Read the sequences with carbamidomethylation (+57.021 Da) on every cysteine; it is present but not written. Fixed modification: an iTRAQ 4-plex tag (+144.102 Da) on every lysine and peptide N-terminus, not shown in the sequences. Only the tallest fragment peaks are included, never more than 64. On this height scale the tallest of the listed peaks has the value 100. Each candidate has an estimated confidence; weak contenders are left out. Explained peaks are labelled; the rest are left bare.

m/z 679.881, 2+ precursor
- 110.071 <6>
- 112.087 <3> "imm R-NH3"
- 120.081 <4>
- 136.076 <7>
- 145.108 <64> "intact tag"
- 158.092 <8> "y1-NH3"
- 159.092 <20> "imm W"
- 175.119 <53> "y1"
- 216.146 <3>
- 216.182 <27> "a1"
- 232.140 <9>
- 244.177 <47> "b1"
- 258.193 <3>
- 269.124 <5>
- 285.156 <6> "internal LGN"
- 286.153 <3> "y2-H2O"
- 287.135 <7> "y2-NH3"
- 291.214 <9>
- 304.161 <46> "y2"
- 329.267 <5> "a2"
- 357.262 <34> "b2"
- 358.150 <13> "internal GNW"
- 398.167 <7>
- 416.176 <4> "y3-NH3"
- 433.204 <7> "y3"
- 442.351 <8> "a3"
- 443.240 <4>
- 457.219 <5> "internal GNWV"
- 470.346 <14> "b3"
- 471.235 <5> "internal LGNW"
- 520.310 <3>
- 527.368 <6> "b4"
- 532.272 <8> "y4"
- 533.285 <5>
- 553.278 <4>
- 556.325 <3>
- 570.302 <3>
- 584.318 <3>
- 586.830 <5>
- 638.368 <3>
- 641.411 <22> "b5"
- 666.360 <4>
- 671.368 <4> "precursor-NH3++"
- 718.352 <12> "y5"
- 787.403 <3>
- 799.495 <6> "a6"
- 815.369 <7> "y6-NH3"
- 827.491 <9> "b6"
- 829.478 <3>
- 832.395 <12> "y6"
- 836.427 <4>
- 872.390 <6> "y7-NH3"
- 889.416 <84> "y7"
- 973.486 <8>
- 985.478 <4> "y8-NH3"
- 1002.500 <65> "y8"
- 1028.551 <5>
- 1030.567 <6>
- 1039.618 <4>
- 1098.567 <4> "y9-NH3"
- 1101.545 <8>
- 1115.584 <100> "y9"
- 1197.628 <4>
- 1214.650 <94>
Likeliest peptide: VLLGNWVEER
Confidence: almost certain, 99%
PTMs: only the fixed ones | Formula: C59[13C]3H99N16[15N]O17 | Calculated monoisotopic mass: 1357.7476 Da | Share of listed intensity explained: 76% | Protein: Cilia- and flagella-associated protein 107 (Cfap107, Q4KKZ1) | Residues: 28-37

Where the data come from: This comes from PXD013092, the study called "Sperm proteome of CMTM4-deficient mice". Sample organism: Mus musculus. Sample details: material: sperm; itraq mix: Cmtm4 knockout and wild type. The protease here was trypsin. Spectrometer: Q Exactive.